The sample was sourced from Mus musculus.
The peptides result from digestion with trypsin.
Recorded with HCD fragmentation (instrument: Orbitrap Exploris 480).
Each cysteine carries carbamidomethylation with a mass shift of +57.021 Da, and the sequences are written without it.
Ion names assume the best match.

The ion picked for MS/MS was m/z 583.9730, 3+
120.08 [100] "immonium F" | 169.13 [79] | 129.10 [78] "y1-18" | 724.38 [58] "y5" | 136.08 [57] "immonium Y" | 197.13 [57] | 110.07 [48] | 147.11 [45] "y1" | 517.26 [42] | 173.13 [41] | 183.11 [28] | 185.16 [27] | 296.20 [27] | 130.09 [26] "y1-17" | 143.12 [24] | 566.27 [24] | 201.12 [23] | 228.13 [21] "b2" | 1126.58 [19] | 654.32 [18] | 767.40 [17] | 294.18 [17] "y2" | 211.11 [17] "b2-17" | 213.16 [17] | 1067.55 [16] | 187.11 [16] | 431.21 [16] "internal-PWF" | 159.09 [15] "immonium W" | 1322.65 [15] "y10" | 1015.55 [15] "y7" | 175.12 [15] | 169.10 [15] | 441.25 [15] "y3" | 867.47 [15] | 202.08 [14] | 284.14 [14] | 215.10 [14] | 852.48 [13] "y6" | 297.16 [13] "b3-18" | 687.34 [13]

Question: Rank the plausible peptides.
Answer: LNSIGSYYKPWFFK, 0.99

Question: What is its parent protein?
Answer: Delta(24)-sterol reductase (Dhcr24, Q8VCH6), residues 293 to 306.

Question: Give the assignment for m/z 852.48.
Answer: m/z 852.48 is y6: the last 6 residues (KPWFFK), charge 1+.

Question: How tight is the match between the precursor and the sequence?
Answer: Theoretical m/z 583.9715; mass error +2.6 ppm.

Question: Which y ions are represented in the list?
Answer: y1, y2, y3, y5, y6, y7 and y10.